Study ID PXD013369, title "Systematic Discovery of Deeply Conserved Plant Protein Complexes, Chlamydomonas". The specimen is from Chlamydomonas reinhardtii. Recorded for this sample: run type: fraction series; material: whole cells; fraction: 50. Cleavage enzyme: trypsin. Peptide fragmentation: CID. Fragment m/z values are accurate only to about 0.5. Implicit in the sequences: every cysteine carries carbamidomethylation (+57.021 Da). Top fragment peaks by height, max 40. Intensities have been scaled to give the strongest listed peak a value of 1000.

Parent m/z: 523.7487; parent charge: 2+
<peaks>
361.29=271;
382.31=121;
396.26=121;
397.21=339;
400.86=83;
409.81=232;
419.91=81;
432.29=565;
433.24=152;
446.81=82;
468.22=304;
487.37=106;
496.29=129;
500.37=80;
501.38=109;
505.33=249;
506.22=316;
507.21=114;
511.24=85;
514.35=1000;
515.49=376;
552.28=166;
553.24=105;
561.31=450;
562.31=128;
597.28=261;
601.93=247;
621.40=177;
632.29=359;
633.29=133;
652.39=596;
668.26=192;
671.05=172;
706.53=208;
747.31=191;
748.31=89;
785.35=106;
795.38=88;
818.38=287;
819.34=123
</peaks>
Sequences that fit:
  EVADAEAWR - 99%
Modifications: none | Molecular formula: C45H67N13O16 | Intensity explained: 45% | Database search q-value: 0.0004 | From protein: Protein kinase domain-containing protein (CHLRE_03g204300v5, A0A2K3DZ53) | Location: 263-271 | Taxon: Chlamydomonas reinhardtii | Neutral mass: 1045.483 Da | Residues the ladder does not order: E1-V2, W8-R9
Matched peaks:
361.29  y2
432.29  y3
561.31  y4
632.29  y5
747.31  y6
818.38  y7
409.81  y7++
397.21  b4-H2O
468.22  b5-H2O
597.28  b6-H2O
668.26  b7-H2O
433.24  y3 13C
562.31  y4 13C
633.29  y5 13C
748.31  y6 13C
819.34  y7 13C